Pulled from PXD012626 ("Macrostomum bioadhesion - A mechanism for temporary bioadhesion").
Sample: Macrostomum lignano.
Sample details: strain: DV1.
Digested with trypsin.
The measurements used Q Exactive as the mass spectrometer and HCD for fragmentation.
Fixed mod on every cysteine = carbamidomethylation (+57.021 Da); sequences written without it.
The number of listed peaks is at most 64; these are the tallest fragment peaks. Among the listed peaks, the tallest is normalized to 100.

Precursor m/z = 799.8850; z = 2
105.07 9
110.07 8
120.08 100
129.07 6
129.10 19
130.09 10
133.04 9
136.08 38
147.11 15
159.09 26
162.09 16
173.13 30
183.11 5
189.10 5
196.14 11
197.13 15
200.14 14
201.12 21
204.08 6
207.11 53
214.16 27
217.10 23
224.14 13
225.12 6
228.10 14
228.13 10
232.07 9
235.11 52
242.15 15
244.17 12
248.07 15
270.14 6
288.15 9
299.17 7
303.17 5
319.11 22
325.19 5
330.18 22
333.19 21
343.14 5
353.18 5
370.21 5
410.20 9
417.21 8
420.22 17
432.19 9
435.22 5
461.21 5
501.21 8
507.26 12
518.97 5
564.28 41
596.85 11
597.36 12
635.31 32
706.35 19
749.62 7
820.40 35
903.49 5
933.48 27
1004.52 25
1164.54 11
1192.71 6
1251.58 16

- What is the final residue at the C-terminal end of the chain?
  K (lysine).

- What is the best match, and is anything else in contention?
  FSISCALNAAGSSWK [0.99]

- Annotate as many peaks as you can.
  120.08 → F immonium
129.07 → internal AG
129.10 → y1-H2O
130.09 → y1-NH3
133.04 → C(cam) immonium
147.11 → y1
159.09 → W immonium
173.13 → internal SI-CO
183.11 → internal SI-H2O
200.14 → internal LN-CO
201.12 → internal SI
204.08 → internal CA-CO
207.11 → a2
217.10 → b2-H2O
228.13 → internal LN
232.07 → internal CA
235.11 → b2
248.07 → internal SC
270.14 → internal SIS-H2O
288.15 → internal SIS
299.17 → internal ALN
319.11 → internal SCA
330.18 → b3-H2O
333.19 → y2
370.21 → internal ALNA
417.21 → b4-H2O
420.22 → y3
432.19 → internal ISCA
435.22 → b4
507.26 → y4
564.28 → y5
635.31 → y6
706.35 → y7
820.40 → y8
933.48 → y9
1004.52 → y10
1164.54 → y11
1251.58 → y12

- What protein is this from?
  Uncharacterized protein (BOX15_Mlig008845g1, A0A267G3V2), residues 150 to 164; number of other genes with the same peptide: 3.